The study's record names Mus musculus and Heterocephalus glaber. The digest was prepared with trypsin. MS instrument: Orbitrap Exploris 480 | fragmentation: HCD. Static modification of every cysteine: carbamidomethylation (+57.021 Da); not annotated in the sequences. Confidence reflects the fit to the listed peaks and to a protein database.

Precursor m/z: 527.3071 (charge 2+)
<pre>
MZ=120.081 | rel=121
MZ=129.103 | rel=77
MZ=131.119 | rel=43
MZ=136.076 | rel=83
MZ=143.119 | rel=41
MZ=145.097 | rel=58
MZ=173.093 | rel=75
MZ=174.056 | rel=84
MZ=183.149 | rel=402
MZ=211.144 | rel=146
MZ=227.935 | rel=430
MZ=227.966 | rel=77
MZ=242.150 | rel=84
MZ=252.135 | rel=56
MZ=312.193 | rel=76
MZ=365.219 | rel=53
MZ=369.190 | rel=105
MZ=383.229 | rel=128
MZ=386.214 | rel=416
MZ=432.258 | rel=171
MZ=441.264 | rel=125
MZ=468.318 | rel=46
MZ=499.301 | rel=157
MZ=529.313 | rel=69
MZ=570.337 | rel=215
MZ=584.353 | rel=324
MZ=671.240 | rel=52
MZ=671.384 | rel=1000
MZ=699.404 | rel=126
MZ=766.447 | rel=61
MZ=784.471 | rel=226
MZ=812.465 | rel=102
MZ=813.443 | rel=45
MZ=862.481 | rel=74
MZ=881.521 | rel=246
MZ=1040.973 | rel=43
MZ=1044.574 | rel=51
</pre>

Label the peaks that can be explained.
386.214: y4; 499.301: y5 +I; 570.337: y6 +A; 671.384: y7 +T; 784.471: y8 +L; 881.521: y9 +P; 441.264: y9^2; 173.093: b2 +AT; 383.229: b4 +PL; 369.190: y4-NH3; 432.258: y9-H2O^2; 252.135: b3-H2O; 365.219: b4-H2O; 145.097: a2; 242.150: a3; 183.149: internal PL-CO; 211.144: internal PL; 312.193: internal TPL

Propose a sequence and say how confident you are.
  ATPLTAIPGGR, probability 0.99